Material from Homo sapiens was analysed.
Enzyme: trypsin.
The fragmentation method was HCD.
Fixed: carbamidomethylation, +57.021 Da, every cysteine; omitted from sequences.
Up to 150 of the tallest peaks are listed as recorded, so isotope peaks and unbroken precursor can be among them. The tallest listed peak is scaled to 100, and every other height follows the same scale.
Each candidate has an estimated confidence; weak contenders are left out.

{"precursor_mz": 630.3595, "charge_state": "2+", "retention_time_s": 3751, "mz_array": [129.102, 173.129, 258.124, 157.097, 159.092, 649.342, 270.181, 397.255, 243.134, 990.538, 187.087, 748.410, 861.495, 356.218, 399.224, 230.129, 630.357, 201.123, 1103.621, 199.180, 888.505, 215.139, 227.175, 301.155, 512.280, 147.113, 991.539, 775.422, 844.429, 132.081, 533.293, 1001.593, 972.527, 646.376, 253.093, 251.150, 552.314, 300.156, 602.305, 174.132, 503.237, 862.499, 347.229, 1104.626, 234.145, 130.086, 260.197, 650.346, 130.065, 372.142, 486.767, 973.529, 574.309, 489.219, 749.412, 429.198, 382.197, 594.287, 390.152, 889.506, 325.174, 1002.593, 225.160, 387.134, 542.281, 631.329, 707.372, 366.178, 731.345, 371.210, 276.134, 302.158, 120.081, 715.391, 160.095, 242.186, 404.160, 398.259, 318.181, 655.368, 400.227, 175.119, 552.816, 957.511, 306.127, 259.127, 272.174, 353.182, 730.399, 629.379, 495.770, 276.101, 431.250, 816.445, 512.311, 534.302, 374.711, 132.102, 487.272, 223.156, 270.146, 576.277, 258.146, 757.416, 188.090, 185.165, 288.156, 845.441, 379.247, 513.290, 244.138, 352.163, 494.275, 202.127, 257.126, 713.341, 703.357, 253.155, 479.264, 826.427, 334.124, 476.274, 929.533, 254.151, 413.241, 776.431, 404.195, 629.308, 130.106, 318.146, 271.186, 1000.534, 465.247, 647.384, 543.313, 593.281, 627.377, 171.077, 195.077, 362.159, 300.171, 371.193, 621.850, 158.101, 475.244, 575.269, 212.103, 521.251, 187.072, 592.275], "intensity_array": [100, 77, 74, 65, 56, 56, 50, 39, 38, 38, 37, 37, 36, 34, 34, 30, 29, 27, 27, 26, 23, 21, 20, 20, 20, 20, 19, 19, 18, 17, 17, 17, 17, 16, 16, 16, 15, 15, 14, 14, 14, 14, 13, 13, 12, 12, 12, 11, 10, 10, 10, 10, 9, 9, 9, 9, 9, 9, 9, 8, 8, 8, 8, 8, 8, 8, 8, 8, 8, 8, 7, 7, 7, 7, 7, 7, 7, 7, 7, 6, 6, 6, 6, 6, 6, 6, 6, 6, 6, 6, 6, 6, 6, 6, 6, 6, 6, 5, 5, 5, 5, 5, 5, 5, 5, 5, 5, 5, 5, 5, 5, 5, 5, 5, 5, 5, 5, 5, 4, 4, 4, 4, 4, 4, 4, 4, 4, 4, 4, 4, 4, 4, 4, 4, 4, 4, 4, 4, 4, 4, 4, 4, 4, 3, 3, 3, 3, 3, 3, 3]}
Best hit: [Carbamyl]-ILELVHDHLK, 99%
Mods: carbamylation on the N-terminus | Explained intensity: 45% | Protein match: Signal transducer and activator of transcription 2 (STAT2, P52630) | Species: Homo sapiens | Order taken from the database: none
Fragment matches:
a1: 129.10
y1-NH3: 130.09
a1 isotope: 130.11
y1: 147.11
b1: 157.10
b1 isotope: 158.10
a2: 242.19
y2: 260.20
b2: 270.18
b2 isotope: 271.19
y5 2+: 325.17
internal VHD: 352.16
internal LEL: 356.22
internal DHL: 366.18
y6 2+: 374.71
y3-H2O: 379.25
internal HDH: 390.15
y3: 397.26
y3 isotope: 398.26
b3: 399.22
b3 isotope: 400.23
y7 2+: 431.25
internal LVHD: 465.25
internal ELVH: 479.26
y8-H2O 2+: 486.77
y8-H2O 2+ isotope: 487.27
internal VHDH: 489.22
y4-H2O: 494.28
y8 2+: 495.77
internal HDHL: 503.24
y4: 512.28
b4: 512.31
y9-H2O 2+: 543.31
y9 2+: 552.31
y9 2+ isotope: 552.82
precursor-NH3 2+: 621.85
precursor 2+: 630.36
y5: 649.34
y5 isotope: 650.35
y6-H2O: 730.40
y6: 748.41
y6 isotope: 749.41
y7: 861.50
y7 isotope: 862.50
y8-H2O: 972.53
y8-H2O isotope: 973.53
y8: 990.54
y8 isotope: 991.54
y9: 1103.62
y9 isotope: 1104.63